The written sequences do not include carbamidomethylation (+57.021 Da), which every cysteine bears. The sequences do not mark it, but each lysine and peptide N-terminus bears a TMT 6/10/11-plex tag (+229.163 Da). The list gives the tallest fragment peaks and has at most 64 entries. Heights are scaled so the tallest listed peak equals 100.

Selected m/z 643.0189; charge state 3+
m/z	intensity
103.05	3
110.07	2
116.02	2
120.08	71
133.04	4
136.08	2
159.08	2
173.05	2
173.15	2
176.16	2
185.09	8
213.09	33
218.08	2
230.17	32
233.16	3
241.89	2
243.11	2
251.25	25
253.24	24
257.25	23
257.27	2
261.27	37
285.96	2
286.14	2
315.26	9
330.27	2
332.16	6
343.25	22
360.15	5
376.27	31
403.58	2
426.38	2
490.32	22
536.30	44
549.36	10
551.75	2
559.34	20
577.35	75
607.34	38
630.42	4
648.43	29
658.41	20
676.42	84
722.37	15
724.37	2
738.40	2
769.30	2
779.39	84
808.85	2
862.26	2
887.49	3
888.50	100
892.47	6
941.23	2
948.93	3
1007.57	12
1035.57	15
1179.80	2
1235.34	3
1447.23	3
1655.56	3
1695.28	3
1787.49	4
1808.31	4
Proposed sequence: IFSVPDFIGDACK 99%
Mods: only the fixed ones
Cleavages seen: 11 of 12
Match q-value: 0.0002
Protein match: Major vault protein (MGAL_10B032723, A0A8B6C603)
Taxon: Mytilus galloprovincialis
Order not shown by the fragments: P5-D6
Marked peaks:
120.08	Imm-F
133.04	Imm-C(cam)
173.05	internal GD
185.09	internal PD-CO
213.09	internal PD
230.17	tag ion
286.14	internal IGD
315.26	a1+
343.25	b1+
360.15	internal PDF
376.27	y1+
490.32	b2+
536.30	y2+
549.36	a3+
559.34	b3-H2O+
577.35	b3+
607.34	y3+
648.43	a4+
658.41	b4-H2O+
676.42	b4+
722.37	y4+
779.39	y5+
888.50	b6+
892.47	y6+
1007.57	a7+
1035.57	b7+

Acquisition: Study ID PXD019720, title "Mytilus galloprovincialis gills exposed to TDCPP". Source organism: Mytilus galloprovincialis. The sample: run type: fraction series; material: gills; mixed conditions: control, solvent control (acetone) and TDCPP 10 µg/L at 7 and 28 days; extract: high pH reversed-phase peptide fraction; fraction: fraction 7. The proteins underwent trypsin digestion. The instrument in this experiment was LTQ Orbitrap Elite.